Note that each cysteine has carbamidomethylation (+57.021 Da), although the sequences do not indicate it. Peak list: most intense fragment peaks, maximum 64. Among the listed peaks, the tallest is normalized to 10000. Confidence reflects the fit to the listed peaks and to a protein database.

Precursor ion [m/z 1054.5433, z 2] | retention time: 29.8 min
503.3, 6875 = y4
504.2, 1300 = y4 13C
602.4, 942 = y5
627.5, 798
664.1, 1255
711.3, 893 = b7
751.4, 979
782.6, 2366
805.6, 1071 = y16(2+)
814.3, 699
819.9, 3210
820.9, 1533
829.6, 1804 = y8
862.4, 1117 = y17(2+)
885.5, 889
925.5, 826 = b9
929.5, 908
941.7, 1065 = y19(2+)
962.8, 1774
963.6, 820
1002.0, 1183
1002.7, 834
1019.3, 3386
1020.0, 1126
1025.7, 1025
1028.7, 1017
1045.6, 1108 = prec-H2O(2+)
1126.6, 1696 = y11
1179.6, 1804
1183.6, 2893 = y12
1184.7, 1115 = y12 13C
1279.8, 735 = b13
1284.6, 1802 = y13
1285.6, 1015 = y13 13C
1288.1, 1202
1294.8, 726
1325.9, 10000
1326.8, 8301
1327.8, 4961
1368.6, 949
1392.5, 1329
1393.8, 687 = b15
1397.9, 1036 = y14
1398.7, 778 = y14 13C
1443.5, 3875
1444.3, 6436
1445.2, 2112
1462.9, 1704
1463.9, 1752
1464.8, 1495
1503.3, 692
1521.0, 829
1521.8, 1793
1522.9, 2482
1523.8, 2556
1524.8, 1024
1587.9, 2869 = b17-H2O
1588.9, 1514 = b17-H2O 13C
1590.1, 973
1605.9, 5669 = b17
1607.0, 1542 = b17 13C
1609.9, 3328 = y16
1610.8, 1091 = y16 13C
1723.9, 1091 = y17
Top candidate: LIGTNPDLTGPAEGGLVPACR (99%)
Backbone bonds with an ion: 11 of 20; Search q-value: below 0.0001; Observed mass: 2107.072 Da; Residues the ladder does not order: G3-T4, P6-D7, P11-E13, P18-R21

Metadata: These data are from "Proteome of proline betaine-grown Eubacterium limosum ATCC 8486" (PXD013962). The sample material stems from Eubacterium limosum. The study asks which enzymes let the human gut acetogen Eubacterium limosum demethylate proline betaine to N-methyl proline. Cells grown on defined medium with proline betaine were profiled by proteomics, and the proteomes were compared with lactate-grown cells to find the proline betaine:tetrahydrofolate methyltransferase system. Sample conditions: strain: ATCC 8486; material: cells; medium: defined medium with 50 mM proline betaine; treatment: growth substrate proline betaine. The peptides result from digestion with trypsin. Instrument used: Orbitrap Fusion. Fragment m/z values are accurate only to about 0.5.